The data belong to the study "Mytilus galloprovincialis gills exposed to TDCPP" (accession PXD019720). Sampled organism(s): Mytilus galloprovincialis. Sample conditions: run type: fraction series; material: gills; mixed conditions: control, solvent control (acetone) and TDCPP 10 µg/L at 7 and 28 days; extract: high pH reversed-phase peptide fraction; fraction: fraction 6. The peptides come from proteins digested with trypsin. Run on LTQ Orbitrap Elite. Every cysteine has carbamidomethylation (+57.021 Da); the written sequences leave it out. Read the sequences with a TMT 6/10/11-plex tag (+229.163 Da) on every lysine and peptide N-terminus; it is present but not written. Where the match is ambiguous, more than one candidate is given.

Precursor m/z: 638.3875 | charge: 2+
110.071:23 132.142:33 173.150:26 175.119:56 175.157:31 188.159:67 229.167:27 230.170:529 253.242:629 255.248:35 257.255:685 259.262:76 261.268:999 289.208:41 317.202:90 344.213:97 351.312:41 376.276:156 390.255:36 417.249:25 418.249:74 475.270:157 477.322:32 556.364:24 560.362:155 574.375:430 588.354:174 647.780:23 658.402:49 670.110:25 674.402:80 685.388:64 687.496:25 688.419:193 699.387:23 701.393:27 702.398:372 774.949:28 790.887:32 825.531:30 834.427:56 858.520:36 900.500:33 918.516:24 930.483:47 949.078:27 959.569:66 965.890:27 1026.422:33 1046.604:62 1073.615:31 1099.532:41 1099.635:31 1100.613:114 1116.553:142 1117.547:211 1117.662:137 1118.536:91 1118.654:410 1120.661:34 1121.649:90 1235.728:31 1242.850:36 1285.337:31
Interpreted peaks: 376.276 y1 +K | 477.322 y2 +T | 574.375 y3 +P | 688.419 y4 +N | 858.520 y6 +GL | 959.569 y7 +T | 317.202 b1 +S | 418.249 b2 +T | 475.270 b3 +G | 588.354 b4 +L | 702.398 b5 +N | 900.500 b7 +PT | 556.364 y3-18 | 289.208 a1 | 390.255 a2 | 560.362 a4 | 674.402 a5 | 230.170 tag ion
Rank 1: STGLNPTK (high, 99%)
Error: +0.4 ppm
Share of listed intensity explained: 35%
Neutral mass: 1274.760 Da